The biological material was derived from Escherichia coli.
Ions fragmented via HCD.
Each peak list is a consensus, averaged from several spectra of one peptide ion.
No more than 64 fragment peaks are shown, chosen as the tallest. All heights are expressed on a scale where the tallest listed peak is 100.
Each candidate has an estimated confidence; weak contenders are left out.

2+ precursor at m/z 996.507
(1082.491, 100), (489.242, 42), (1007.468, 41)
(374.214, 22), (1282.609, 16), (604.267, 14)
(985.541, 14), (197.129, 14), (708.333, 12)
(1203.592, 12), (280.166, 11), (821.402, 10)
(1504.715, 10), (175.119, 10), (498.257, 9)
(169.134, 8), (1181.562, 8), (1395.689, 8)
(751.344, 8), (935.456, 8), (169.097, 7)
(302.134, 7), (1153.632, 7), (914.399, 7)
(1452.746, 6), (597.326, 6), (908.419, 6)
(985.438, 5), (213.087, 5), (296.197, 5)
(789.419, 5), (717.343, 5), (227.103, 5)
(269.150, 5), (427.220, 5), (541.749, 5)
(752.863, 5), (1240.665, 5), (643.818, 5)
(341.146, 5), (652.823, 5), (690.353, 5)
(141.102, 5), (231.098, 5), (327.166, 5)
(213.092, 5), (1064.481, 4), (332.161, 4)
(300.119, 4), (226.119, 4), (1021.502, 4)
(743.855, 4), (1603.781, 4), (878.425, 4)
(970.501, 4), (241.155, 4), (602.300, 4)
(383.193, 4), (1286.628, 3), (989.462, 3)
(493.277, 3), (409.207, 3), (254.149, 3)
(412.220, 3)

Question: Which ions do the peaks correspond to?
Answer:
- int PA-CO, 141.102
- int PA, 169.097
- a2, 169.134
- y1, 175.119
- b2, 197.129
- int TE-H2O, 213.087
- int TE, 231.098
- b3-H2O, 280.166
- int TEA, 302.134
- int PAY, 332.161
- y3, 374.214
- b4-H2O, 409.207
- b4, 427.220
- y4, 489.242
- b5, 498.257
- y9++, 541.749
- b6, 597.326
- y5, 604.267
- y6, 751.344
- y7, 914.399
- y8, 985.438
- y9-H2O, 1064.481
- y9, 1082.491
- y10, 1181.562
- y11, 1282.609
- y12, 1395.689

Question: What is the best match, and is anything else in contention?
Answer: PVTEAVITVPAYFN(deam)DAQR
Assignment confidence: very high, 99%

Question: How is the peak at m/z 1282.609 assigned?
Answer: The m/z 1282.609 peak is y11, meaning the last 11 residues (TVPAYFNDAQR), charge 1+.

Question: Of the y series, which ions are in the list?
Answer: y1, y3, y4, y5, y6, y7, y8, y9, y10, y11 and y12.

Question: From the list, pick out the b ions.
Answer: b2, b4, b5 and b6.

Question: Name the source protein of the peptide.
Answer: Chaperone protein DnaK (dnaK, P0A6Y8), residues 134 to 151.